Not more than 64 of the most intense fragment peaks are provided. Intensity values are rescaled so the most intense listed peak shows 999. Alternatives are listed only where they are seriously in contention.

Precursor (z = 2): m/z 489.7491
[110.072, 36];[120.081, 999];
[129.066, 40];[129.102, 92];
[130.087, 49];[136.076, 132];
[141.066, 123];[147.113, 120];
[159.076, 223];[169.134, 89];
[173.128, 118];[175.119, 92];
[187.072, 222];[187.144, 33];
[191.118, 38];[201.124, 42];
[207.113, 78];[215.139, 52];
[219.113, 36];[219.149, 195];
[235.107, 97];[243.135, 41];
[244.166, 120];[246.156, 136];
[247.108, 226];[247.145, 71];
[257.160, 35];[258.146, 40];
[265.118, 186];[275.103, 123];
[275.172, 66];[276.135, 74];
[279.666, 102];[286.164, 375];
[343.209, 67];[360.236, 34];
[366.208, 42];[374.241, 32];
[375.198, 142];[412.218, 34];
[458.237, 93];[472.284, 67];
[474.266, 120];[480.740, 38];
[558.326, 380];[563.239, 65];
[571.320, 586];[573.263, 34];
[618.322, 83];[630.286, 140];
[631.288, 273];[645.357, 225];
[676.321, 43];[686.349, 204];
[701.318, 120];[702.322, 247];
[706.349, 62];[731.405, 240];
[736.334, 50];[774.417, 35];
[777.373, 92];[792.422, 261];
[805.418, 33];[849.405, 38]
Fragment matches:
| m/z | ion |
|---|---|
| 147.113 | y1 +K |
| 275.172 | y2 +Q |
| 374.241 | y3 +V |
| 558.326 | y5 +PS |
| 279.666 | y5++ |
| 645.357 | y6 +S |
| 792.422 | y7 +F |
| 187.072 | b2 +GE |
| 129.102 | y1-H2O |
| 130.087 | y1-NH3 |
| 257.160 | y2-H2O |
| 258.146 | y2-NH3 |
| 774.417 | y7-H2O |
| 159.076 | a2 |
| 480.740 | precursor-H2O++ |
| 412.218 | internal PSVQ |
| 120.081 | immonium F |
Top candidate: GEFSPSVQK
How sure: 99%
Alternatives: n/a
Elemental formula: C43H67N11O15 | Calculated monoisotopic mass: 977.4818 Da | Matched intensity: 35% | Bond coverage: 6 of 8 | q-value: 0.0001 | Precursor neutral mass: 977.484 Da

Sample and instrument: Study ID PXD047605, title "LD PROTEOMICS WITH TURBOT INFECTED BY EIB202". Species of origin: Scophthalmus maximus. Conditions of this sample: material: liver lipid droplets; time: 48 hours post-injection; treatment: PBS injection (control). Peptides were generated by digestion with trypsin. Acquired on Q Exactive HF with HCD.